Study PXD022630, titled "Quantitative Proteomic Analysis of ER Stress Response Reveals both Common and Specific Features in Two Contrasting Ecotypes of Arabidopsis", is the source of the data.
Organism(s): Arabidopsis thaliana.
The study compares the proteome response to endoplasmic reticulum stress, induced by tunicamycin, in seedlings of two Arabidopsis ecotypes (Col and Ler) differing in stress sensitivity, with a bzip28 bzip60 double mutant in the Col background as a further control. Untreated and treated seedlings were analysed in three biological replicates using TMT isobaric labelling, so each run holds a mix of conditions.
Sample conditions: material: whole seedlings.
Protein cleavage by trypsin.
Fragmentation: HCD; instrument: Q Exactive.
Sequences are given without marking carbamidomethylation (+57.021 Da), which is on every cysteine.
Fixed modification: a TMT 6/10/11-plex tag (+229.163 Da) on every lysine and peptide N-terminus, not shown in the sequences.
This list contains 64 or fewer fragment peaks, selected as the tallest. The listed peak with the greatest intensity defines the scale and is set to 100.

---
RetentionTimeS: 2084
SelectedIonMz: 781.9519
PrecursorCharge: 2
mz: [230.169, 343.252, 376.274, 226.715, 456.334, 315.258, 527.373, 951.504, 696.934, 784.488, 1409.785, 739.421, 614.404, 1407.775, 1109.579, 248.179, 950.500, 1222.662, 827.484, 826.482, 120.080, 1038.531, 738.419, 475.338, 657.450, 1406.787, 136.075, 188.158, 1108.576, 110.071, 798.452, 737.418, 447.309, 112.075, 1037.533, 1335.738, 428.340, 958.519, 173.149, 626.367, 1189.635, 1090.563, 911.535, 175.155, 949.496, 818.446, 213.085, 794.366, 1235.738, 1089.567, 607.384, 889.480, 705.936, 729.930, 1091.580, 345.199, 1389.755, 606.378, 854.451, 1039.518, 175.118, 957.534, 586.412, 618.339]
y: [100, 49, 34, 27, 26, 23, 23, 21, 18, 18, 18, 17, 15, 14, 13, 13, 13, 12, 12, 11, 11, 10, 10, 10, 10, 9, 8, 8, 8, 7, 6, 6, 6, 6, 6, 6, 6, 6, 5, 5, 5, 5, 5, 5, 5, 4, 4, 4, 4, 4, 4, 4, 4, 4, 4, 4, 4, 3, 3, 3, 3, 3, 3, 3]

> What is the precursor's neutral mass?
Multiplying (m/z − 1.00728) by 2 gives a neutral mass of 1561.889 Da.

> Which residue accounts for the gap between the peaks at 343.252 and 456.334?
The gap equals 113.082 and corresponds to leucine or isoleucine (L/I), which has a residue mass of 113.084.

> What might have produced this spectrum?
LIASPDMMVK
P(correct): 99%

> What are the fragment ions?
230.169	intact tag
343.252	b1
376.274	y1
456.334	b2
315.258	a1
527.373	b3
614.404	b4
826.482	b6
475.338	y2
737.418	y4
428.340	a2
1090.563	y8-H2O M+1
949.496	y6
1089.567	y8-H2O
1091.580	y8-H2O M+2
606.378	y3
957.534	b7
586.412	a4